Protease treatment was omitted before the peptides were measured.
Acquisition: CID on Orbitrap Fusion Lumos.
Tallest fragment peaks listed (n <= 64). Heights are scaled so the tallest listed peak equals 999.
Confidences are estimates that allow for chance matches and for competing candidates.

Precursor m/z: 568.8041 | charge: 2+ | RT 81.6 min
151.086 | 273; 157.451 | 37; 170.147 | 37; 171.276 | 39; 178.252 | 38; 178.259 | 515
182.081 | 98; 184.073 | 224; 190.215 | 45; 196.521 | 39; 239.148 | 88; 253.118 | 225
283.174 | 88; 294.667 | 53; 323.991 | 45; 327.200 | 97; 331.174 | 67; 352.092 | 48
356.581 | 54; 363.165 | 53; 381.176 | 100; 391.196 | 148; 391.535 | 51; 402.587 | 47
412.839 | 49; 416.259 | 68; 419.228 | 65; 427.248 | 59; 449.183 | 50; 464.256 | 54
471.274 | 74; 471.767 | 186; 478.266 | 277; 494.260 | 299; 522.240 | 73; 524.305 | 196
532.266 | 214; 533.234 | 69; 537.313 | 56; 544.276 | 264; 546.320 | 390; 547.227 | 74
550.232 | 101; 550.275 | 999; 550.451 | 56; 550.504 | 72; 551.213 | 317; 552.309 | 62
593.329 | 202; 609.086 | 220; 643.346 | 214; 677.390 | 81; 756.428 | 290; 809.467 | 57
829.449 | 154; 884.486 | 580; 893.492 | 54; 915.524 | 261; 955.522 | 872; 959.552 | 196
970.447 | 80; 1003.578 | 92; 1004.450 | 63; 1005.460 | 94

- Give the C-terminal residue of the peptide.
  Tyrosine, symbol Y.

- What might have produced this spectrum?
  FPEGLVIQAY
Posterior probability: 98%
Other possibilities: none found

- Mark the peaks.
  182.081 [y1+], 253.118 [y2+], 381.176 [y3+], 494.260 [y4+], 593.329 [y5+], 544.276 [b5+], 643.346 [b6+], 756.428 [b7+], 884.486 [b8+], 955.522 [b9+], 363.165 [y3-H2O+]